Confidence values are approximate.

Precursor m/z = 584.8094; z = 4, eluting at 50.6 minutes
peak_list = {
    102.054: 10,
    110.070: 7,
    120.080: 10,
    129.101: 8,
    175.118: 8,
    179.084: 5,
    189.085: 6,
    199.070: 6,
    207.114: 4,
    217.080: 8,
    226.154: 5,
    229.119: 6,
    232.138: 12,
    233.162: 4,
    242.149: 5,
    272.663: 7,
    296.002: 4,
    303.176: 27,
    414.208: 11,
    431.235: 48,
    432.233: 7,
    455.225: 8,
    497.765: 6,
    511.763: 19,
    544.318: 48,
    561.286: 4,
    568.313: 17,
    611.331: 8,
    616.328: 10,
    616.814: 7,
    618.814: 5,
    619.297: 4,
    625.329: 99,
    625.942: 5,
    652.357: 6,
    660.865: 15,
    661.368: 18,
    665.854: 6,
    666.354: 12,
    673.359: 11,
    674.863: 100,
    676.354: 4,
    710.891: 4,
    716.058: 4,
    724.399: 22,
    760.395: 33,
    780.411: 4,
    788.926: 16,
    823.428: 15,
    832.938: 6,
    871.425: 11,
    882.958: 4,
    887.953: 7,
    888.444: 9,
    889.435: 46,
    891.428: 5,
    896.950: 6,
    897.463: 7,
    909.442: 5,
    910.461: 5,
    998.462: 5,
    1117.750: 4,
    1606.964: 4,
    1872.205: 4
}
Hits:
  KPSDGTVSHLLNVVESELQAGR (confidence 99%)
Modified residues: none
Calculated monoisotopic mass: 2335.2132 Da
Error: -2.0 ppm
Explained intensity: 81%
Backbone bonds with an ion: 14 of 21
Peak labels: y1 175.118, y2 232.138, y3 303.176, y4 431.235, y5 544.318, y5(2+) 272.663, y6 673.359, y7 760.395, y8 889.435, b2 226.154, b9 909.442, b9(2+) 455.225, b10(2+) 511.763, b11(2+) 568.313, b12(2+) 625.329, b13(2+) 674.863, b14(2+) 724.399, b15(2+) 788.926, b17(2+) 896.950, y4-17 414.208, y8-18 871.425, b9-18 891.428, b12-18(2+) 616.328, b12-17(2+) 616.814, b13-18(2+) 665.854, b13-17(2+) 666.354, b15-17(2+) 780.411, b16-18(2+) 823.428, b17-18(2+) 887.953, b17-17(2+) 888.444, internal ES-28 189.085, internal ES-18 199.070, internal ES 217.080, internal VE 229.119, internal LQ 242.149, Imm-E 102.054, Imm-H 110.070

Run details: The sample: run type: standard. Fragmentation by HCD. The sample consists of synthetic peptides.